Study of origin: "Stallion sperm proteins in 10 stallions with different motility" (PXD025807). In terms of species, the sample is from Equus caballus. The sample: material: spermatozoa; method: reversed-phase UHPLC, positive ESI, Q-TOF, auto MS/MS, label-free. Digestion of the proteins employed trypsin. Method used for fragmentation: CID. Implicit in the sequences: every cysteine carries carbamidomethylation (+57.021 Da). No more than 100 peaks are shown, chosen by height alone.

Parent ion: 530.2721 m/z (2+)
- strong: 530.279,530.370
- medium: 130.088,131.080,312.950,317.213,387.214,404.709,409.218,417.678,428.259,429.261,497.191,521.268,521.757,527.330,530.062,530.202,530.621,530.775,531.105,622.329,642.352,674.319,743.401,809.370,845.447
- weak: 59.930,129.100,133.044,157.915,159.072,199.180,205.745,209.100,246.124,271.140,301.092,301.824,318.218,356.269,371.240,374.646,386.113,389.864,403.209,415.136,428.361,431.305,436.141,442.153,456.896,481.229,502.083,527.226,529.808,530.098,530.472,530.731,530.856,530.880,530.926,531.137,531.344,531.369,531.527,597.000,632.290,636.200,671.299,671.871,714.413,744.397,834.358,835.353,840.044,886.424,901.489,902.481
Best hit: GTGTTDVGPVR - 99%
Modified residues: none
Formula: C43H74N14O17
Calculated monoisotopic mass: 1058.5356 Da
Error: -5.6 ppm
Cleavages seen: 6 of 10
Organism: Equus caballus
Order taken from the database: G1-T2, G3-T4, P9-R11
Ions assigned: 530.279 = precursor²⁺, 521.268 = precursor-H2O²⁺, 527.330 = y5, 743.401 = y7, 428.259 = y4, 131.080 = a2, 521.757 = precursor-NH3²⁺, 642.352 = y6, 671.299 = b8-H2O, 371.240 = y3, 632.290 = b7, 901.489 = y9